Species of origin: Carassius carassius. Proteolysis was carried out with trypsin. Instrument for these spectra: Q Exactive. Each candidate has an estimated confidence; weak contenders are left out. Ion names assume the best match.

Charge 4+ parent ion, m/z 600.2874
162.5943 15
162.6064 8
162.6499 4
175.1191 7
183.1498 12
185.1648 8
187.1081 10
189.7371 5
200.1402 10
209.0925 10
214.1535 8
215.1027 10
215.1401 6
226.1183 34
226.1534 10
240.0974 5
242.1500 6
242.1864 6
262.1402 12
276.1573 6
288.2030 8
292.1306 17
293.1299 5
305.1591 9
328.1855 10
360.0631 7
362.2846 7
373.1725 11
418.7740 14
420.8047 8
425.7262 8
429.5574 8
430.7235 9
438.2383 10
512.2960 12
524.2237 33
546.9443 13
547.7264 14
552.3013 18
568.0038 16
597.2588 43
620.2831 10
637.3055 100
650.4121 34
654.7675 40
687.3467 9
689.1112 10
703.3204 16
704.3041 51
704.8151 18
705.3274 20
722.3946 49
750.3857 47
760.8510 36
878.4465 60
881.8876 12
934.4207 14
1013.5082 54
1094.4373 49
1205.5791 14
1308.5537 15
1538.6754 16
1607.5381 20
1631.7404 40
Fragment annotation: VD-28 internal = 187.1081; LQ-28 internal = 214.1535; VD internal = 215.1027; LQ internal = 242.1500; y2 = 262.1402; IVD internal = 328.1855; y3-18 = 373.1725; b8-18^2+ = 430.7235; b5 = 524.2237; y9^2+ = 547.7264; y10^2+ = 597.2588; b6-17 = 620.2831; b6 = 637.3055; y11^2+ = 654.7675; y12^2+ = 704.3041; y6 = 705.3274; a7 = 722.3946; b7 = 750.3857; y13^2+ = 760.8510; b8 = 878.4465; y8 = 934.4207; y9 = 1094.4373; y11 = 1308.5537; y14-17 = 1631.7404
Peptide call: SANHNILQIVDVC[Carbamidomethyl]NDGEKEDK, 0.99
Monoisotopic mass: 2397.1231 Da; Precursor mass error: -1.1 ppm; Bonds covered: 11 of 20; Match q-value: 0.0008